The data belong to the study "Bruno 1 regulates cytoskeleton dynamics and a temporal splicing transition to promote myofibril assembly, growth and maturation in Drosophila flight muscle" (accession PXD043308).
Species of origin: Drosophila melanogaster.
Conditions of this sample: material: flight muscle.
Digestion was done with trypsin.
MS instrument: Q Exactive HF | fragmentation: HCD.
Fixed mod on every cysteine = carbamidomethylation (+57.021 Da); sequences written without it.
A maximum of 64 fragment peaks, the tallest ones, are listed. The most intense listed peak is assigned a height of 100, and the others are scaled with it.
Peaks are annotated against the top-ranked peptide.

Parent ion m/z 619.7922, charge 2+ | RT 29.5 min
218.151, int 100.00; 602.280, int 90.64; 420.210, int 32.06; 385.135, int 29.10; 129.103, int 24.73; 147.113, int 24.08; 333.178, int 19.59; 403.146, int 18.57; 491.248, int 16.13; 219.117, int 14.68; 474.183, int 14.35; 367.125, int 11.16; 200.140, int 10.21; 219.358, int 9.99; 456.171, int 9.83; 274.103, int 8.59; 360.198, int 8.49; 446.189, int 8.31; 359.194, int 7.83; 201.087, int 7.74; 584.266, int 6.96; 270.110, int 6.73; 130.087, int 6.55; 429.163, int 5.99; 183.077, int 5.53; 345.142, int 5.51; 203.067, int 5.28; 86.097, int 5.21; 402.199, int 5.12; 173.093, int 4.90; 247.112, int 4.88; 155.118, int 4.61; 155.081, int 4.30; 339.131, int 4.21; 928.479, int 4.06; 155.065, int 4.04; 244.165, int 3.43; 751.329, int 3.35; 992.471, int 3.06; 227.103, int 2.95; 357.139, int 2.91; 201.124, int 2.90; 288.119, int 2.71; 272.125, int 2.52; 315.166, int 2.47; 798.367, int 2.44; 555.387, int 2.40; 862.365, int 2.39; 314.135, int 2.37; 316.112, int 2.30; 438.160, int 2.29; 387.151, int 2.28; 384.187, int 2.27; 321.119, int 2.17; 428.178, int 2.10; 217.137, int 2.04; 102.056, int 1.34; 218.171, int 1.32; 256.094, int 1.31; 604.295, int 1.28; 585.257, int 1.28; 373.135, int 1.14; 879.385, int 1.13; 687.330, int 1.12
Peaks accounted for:
m/z 86.097: imm. L/I
m/z 102.056: imm. E
m/z 129.103: y1-H2O
m/z 130.087: y1-NH3
m/z 147.113: y1
m/z 200.140: y2-H2O
m/z 201.124: y2-NH3
m/z 218.151: y2
m/z 219.117: a2
m/z 247.112: b2
m/z 360.198: b3
m/z 387.151: int EEQ
m/z 604.295: y5
m/z 687.330: y6-CH4SO
m/z 751.329: y6
m/z 862.365: y7-NH3
m/z 879.385: y7
m/z 928.479: y8-CH4SO
m/z 992.471: y8
Hits:
- M[+15.9949]VLQM[+15.9949]EEQAK, probability 99%
Mods: oxidation on M1 and oxidation on M5; Formula: C50H87N13O19S2; Precursor error: +1.3 ppm; Protein match: Stretchin-Mlck, isoform R (Strn-Mlck, A1ZA73); Protein's organism: Drosophila melanogaster; Neutral mass: 1237.570 Da; Order not shown by the fragments: M1-V2, E6-Q8